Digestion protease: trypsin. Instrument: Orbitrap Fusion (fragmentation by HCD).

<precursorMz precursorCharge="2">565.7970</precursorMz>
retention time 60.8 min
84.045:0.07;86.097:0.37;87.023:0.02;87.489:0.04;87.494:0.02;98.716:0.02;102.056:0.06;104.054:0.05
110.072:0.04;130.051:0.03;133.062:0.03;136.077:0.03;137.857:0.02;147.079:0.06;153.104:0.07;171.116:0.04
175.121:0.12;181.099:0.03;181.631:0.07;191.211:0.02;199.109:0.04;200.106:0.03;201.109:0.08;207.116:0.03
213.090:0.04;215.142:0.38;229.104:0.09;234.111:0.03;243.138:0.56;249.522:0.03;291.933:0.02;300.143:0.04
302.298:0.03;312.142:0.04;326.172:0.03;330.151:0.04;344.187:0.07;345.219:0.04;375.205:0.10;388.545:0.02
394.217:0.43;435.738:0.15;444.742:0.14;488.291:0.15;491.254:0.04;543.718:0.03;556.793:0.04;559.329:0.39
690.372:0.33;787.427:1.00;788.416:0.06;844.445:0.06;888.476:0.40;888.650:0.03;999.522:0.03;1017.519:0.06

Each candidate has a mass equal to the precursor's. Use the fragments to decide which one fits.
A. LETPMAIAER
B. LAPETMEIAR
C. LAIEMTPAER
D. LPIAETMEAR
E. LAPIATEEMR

A fits best.

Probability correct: 0.99
Fragment assignments:
- y1, 175.121
- y3, 375.205
- y4, 488.291
- y5, 559.329
- y6, 690.372
- y7, 787.427
- y7^2, 394.217
- y8, 888.476
- y8^2, 444.742
- y9, 1017.519
- b2, 243.138
- b3, 344.187
- y8-H2O^2, 435.738
- a2, 215.142
- int. TP-CO, 171.116
- int. TP-H2O, 181.099
- int. TP, 199.109
- int. PM-CO, 201.109
- int. PM, 229.104
- int. PMA, 300.143
- int. TPM-H2O, 312.142
- int. TPM, 330.151
- immonium E-H2O, 84.045
- immonium L/I, 86.097
- immonium E, 102.056
- immonium M, 104.054